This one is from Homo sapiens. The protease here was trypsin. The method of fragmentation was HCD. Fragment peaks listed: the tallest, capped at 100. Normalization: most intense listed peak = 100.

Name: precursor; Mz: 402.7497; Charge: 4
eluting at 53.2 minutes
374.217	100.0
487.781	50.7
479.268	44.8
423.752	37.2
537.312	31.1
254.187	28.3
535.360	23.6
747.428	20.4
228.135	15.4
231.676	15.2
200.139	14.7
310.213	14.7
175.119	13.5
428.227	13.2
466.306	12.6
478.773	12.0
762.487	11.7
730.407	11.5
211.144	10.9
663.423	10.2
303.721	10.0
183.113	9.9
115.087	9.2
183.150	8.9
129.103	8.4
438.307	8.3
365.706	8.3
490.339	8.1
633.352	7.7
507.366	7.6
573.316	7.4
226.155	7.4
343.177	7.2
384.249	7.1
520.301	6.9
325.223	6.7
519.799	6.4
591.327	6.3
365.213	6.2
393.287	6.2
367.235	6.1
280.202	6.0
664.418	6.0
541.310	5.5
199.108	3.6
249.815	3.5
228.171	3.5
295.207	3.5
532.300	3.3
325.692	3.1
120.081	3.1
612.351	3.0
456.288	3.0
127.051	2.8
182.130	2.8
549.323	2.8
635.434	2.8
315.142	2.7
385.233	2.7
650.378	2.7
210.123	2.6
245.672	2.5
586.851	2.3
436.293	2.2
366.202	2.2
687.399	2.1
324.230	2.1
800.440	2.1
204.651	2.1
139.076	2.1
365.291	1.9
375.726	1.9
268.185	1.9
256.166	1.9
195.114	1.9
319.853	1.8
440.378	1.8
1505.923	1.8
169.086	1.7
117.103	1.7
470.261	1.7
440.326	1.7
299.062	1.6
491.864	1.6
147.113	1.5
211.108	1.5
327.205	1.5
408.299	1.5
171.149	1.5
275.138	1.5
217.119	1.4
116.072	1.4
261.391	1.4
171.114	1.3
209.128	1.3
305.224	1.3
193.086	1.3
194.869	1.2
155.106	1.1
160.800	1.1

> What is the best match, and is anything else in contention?
PKPLVVQVPTFARR
Estimated confidence: secure

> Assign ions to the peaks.
175.119 is y1, 549.323 is y4, 650.378 is y5, 325.692 is y5^2, 747.428 is y6, 374.217 is y6^2, 249.815 is y6^3, 423.752 is y7^2, 487.781 is y8^2, 537.312 is y9^2, 586.851 is y10^2, 226.155 is b2, 436.293 is b4, 535.360 is b5, 268.185 is b5^2, 762.487 is b7, 384.249 is y3-H2O, 385.233 is y3-NH3, 532.300 is y4-NH3, 633.352 is y5-NH3, 730.407 is y6-NH3, 365.213 is y6-H2O^2, 365.706 is y6-NH3^2, 478.773 is y8-H2O^2, 479.268 is y8-NH3^2, 209.128 is b2-NH3, 408.299 is a4, 507.366 is a5, 171.114 is internal-PT-CO, 183.150 is internal-PL-CO, 199.108 is internal-PT, 200.139 is internal-VQ-CO, 211.144 is internal-PL, 228.135 is internal-VQ, 310.213 is internal-PLV, 327.205 is internal-VVQ, 438.307 is internal-KPLV, 573.316 is internal-PTFAR, 120.081 is immonium F